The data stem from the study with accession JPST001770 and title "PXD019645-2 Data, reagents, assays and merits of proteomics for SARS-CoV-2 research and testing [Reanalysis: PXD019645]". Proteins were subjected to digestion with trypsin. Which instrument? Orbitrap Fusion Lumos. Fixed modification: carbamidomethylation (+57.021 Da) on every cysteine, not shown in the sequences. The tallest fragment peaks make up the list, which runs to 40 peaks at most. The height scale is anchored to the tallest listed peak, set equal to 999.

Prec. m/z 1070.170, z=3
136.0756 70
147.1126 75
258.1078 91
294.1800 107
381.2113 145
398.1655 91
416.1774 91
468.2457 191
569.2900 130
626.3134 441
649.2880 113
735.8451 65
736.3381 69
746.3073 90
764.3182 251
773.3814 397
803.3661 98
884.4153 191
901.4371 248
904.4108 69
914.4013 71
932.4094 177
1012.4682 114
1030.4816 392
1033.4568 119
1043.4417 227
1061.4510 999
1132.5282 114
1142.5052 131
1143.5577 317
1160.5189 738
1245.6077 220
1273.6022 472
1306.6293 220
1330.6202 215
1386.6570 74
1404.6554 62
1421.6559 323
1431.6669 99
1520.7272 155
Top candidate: EESFRDPAEVLGTGAEVDYLEQFGTSSFK
How sure: 99%
Close rivals: none
Elemental formula: C142H210N34O51
Share of listed intensity explained: 95%
Backbone bonds with an ion: 21 of 28
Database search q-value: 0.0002
Fragment matches:
136.0756	imm Y
147.1126	y1
258.1078	internal EQ
294.1800	y2
381.2113	y3
468.2457	y4
569.2900	y5
626.3134	y6
649.2880	b5
735.8451	b14-H2O^2
736.3381	b14-NH3^2
746.3073	b6-H2O
764.3182	b6
773.3814	y7
884.4153	y8-NH3
901.4371	y8
904.4108	a8
914.4013	b8-H2O
932.4094	b8
1012.4682	y9-H2O
1030.4816	y9
1033.4568	a9
1043.4417	b9-H2O
1061.4510	b9
1132.5282	a10
1142.5052	b10-H2O
1143.5577	y10
1160.5189	b10
1245.6077	a11
1273.6022	b11
1306.6293	y11
1330.6202	b12
1421.6559	y12
1431.6669	b13
1520.7272	y13